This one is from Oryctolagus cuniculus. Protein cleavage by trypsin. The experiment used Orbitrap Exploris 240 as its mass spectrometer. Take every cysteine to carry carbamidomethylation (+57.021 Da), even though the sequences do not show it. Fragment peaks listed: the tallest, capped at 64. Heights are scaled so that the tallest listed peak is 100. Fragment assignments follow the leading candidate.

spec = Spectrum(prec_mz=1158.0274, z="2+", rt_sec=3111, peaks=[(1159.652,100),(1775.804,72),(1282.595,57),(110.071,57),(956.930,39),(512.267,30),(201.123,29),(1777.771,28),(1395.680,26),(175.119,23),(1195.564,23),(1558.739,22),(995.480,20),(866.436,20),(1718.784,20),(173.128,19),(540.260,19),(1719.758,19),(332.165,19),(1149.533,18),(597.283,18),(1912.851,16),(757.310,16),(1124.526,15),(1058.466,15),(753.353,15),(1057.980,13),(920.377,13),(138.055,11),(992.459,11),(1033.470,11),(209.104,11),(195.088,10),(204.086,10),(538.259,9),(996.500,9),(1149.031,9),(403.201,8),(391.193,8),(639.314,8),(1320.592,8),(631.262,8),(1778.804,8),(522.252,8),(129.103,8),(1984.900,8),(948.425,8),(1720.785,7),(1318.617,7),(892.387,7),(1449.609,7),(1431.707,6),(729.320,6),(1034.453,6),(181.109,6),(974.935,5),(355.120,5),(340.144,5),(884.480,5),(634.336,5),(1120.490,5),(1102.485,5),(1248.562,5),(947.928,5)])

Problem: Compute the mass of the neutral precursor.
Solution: It is 2314.040 Da, since (m/z − 1.00728) × 2 gives that value.

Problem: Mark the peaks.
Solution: 175.119 y1+ +R, 391.193 y3+ +SE, 538.259 y4+ +F, 639.314 y5+ +T, 753.353 y6+ +N, 866.436 y7+ +L, 995.480 y8+ +E, 1124.526 y9+ +E, 1195.564 y10+ +A, 1282.595 y11+ +S, 1395.680 y12+ +L, 1558.739 y13+ +Y, 1718.784 y14+ +C, 1775.804 y15+ +G, 1912.851 y16+ +H, 956.930 y16++, 992.459 y17++ +A, 1057.980 y18++ +M, 201.123 b2+ +TV, 332.165 b3+ +M, 403.201 b4+ +A, 540.260 b5+ +H, 597.283 b6+ +G, 757.310 b7+ +C, 920.377 b8+ +Y, 1033.470 b9+ +L, 1120.490 b10+ +S, 1320.592 b12+ +AE, 1449.609 b13+ +E, 1777.771 b16+ +LNT, 947.928 y16-H2O++, 948.425 y16-NH3++, 522.252 b5-H2O+, 1102.485 b10-H2O+, 173.128 a2+, 512.267 a5+, 729.320 a7+, 892.387 a8+, 1149.031 parent-H2O++, 1149.533 parent-NH3++, 181.109 int(AH-CO), 195.088 int(HG), 209.104 int(AH), 340.144 int(MAH), 355.120 int(HGC), 110.071 imm. H

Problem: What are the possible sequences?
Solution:
1. TVMAHGCYLSAEELNTFSER (prob. 0.99)

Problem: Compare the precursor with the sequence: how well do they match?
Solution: By calculation the m/z is 1158.0252, which means an error of +1.9 ppm.